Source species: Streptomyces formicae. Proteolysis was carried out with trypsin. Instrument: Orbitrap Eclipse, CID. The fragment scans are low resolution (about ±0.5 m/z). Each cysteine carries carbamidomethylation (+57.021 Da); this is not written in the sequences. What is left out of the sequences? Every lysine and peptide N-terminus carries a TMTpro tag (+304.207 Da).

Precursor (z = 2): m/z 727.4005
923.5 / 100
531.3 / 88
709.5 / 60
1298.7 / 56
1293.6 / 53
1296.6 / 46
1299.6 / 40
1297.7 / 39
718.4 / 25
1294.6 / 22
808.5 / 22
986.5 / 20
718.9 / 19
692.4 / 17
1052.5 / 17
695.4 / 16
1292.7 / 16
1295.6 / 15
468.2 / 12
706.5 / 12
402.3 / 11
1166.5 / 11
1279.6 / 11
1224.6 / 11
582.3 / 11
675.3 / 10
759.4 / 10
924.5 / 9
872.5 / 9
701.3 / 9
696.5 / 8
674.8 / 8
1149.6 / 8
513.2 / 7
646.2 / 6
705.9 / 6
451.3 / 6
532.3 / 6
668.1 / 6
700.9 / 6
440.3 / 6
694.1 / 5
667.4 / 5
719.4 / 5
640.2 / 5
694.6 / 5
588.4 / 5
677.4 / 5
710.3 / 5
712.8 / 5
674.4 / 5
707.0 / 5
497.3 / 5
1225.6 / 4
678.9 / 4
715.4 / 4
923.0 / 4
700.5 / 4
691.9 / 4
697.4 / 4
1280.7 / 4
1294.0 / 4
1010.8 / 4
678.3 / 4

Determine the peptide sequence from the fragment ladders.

Precursor: m/z 727.4005; charge: 2+; neutral mass: 1452.786 Da.

y-ion series, C-terminus onward, starting at 19.018 (water plus a proton):
y? 402.3: +383.3 = a gap that this step does not resolve
y? 531.3: +129.0 = E
y? 646.2: +114.9 = D
y? 759.4: +113.2 = L/I
y? 872.5: +113.1 = L/I
y? 986.5: +114.0 = N
Final y -> MH+: 467.3 = Y with the terminal +304.21

In the b series, reading runs from the N-terminus and begins at a proton (1.007):
b1 468.2: +467.2 = Y with the terminal +304.21
b2 582.3: +114.1 = N
b3 695.4: +113.1 = L/I
b4 808.5: +113.1 = L/I
b5 923.5: +115.0 = D
b6 1052.5: +129.0 = E
b7 1166.5: +114.0 = N
b8 1279.6: +113.1 = L/I
Subtracting water and the last b ion from MH+: 156.2 = R

YNLLDENLR is the matched peptide, and its calculated mass is 1452.790 Da. The mass differences alone cannot distinguish L from I.

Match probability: 99%
Fragment ions: y3 402.3, a1 440.3, b1 468.2, y4-H2O 513.2, y4 531.3, y4 isotope 532.3, b2 582.3, y5 646.2, a3 667.4, b3-H2O 677.4, b3 695.4, b3 isotope 696.5, p-H2O^2 718.4, y6 759.4, b4 808.5, y7 872.5, b5 923.5, b5 isotope 924.5, y8 986.5, b6 1052.5, b7-NH3 1149.6, b7 1166.5, b8 1279.6, b8 isotope 1280.7